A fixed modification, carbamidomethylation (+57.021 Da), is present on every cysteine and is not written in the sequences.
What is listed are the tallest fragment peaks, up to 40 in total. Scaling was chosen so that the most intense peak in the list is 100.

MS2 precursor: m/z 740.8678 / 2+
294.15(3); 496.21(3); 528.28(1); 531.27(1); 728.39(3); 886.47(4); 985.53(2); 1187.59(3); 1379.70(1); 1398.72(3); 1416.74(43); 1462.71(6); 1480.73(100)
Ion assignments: 294.15: y2 +M[Oxidation]K | 496.21: y4 +SD | 528.28: b4 | 728.39: b6 +LS | 886.47: b8 +GT | 985.53: b9 +V | 1187.59: b11 +SD | 1480.73: prec
Match: LREELSGTVSDM[Oxidation]K
Conf.: strong, 90%
Close rivals: none
Calculated mass: 1479.7239 Da | Precursor error: -1.9 ppm | Bonds covered: 5 of 12 | Source protein: DNA-directed RNA polymerase subunit beta' (rpoC, Q9AAU1) | Position in protein: 203-215 | Taxon: Caulobacter vibrioides

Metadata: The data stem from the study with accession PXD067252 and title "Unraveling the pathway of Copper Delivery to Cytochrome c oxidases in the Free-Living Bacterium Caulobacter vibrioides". This sample is of Caulobacter vibrioides NA1000 origin. Sample details: strain: NA1000; material: whole cells. Peptides were generated by digestion with trypsin. Data acquired on timsTOF Pro.